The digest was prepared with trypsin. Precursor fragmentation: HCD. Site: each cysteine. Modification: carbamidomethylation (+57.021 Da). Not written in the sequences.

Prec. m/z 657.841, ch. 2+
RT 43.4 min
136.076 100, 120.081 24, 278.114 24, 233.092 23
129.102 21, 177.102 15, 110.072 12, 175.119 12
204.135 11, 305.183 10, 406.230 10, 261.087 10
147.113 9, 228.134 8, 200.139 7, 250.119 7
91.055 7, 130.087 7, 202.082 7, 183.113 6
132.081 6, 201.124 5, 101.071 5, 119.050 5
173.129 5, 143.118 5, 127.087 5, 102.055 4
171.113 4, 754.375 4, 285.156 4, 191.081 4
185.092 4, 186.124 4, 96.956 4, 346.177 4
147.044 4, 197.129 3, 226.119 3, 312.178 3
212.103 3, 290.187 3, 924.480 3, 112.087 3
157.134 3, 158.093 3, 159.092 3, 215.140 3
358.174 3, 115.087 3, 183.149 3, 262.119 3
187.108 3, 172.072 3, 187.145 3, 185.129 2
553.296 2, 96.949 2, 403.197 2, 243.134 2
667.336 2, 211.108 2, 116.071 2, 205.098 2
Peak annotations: [(120.081, "imm. F"), (129.102, "y1-18"), (130.087, "y1-17"), (136.076, "imm. Y"), (143.118, "int LG-28"), (147.113, "y1"), (171.113, "int LG"), (173.129, "int LS-28"), (183.113, "int LS-18"), (186.124, "y2-18"), (187.108, "y2-17"), (200.139, "int NL-28"), (201.124, "int LS"), (202.082, "int SN"), (204.135, "y2"), (228.134, "int NL"), (250.119, "a2"), (261.087, "b2-17"), (262.119, "int NF"), (278.114, "b2"), (285.156, "int NLG"), (305.183, "y3"), (406.230, "y4"), (553.296, "y5"), (667.336, "y6"), (754.375, "y7"), (924.480, "y9")]
Top candidate: YNLGLSNFTTGK (99%)
Modified residues: none
Chemical formula: C59H91N15O19
Monoisotopic mass: 1313.6616 Da
Share of listed intensity explained: 64%
Cleavages seen: 9 of 11
Neutral mass: 1313.667 Da
Residues whose order the peaks leave open: Y1-N2, G4-L5